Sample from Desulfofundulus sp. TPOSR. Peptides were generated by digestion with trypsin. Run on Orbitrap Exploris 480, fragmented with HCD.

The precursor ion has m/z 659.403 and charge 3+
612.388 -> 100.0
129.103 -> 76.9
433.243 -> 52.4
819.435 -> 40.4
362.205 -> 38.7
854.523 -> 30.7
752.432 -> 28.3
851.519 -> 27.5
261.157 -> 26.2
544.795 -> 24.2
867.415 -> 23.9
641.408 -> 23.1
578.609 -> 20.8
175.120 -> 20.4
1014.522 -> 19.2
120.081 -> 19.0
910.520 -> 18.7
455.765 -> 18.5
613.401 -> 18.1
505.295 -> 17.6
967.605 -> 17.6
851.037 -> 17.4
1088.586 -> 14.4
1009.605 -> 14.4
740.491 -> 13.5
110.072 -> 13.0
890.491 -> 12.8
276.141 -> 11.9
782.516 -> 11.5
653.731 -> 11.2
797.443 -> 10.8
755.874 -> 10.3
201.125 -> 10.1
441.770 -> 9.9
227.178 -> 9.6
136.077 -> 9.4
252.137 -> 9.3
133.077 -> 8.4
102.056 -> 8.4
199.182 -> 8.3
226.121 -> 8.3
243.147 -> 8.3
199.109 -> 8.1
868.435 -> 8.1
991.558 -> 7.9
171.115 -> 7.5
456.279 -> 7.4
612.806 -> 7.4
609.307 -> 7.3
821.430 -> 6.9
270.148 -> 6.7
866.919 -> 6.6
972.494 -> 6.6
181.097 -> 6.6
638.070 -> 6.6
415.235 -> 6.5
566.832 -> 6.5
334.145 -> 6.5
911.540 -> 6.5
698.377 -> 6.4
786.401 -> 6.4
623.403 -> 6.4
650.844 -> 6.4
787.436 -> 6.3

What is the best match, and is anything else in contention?
  M[Oxidation]KHTLAVLVLNKPGVLAR, 0.99

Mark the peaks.
Imm-H: 110.072
y1: 175.120
b2: 276.141
b8++: 455.765
b9++: 505.295
b5-H2O: 609.307
y6: 612.388
precursor-CH4SO+++: 638.070
precursor-NH3+++: 653.731
b6: 698.377
y7: 740.491
y15++: 782.516
b7: 797.443
y16++: 851.037
y8: 854.523
b8: 910.520
y9: 967.605
b9-H2O: 991.558
b9: 1009.605

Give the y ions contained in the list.
y1, y6, y7, y8, y9, y15 and y16.